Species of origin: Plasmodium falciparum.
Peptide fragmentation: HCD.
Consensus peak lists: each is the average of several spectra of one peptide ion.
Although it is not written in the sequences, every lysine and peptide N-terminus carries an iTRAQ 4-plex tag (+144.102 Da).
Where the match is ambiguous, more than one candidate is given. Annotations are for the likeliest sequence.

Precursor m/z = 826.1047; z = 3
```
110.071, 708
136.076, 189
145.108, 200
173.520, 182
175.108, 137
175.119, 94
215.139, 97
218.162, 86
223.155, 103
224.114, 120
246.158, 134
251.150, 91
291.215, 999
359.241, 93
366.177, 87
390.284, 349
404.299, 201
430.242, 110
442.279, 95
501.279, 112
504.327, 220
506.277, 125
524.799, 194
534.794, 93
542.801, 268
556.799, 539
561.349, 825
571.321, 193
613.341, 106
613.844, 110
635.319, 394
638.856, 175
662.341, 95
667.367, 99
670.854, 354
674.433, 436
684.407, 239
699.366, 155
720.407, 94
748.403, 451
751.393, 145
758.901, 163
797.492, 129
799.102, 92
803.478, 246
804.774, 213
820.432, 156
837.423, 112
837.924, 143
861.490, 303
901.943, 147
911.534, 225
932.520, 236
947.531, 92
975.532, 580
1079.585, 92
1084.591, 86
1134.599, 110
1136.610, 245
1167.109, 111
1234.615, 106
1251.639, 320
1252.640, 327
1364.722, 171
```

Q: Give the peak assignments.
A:
mz,ion
291.215,y1 +K
390.284,y2 +V
504.327,y3 +N
561.349,y4 +G
674.433,y5 +L
803.478,y6 +E
932.520,y7 +E
1079.585,y8 +F
1136.610,y9 +G
1251.639,y10 +D
1364.722,y11 +L
751.393,y12(2+) +H
246.158,b1 +T
359.241,b2 +L
506.277,b3 +M(+15.99)
635.319,b4 +E
748.403,b5 +L
861.490,b6 +L
975.532,b7 +N
556.799,b8(2+) +H
613.341,b9(2+) +L
670.854,b10(2+) +D
699.366,b11(2+) +G
837.423,b13(2+) +FE
901.943,b14(2+) +E
1234.615,y10-NH3
442.279,b3-CH4SO
571.321,b4-CH4SO
684.407,b5-CH4SO
797.492,b6-CH4SO
911.534,b7-CH4SO
662.341,b10-NH3(2+)
218.162,a1
720.407,a5
947.531,a7
804.774,prec-CH4SO(3+)
820.432,prec-NH3(3+)
223.155,int HL-CO
251.150,int HL
366.177,int HLD
110.071,H immonium
145.108,tag ion
613.844,b9(2+) isotope
837.924,b13(2+) isotope
1252.640,y10 isotope

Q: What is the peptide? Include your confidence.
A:
1) TLM(+15.99)ELLNHLDGFEELGNVK (almost certain)

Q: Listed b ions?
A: b1, b2, b3, b4, b5, b6, b7, b8, b9, b10, b11, b13 and b14.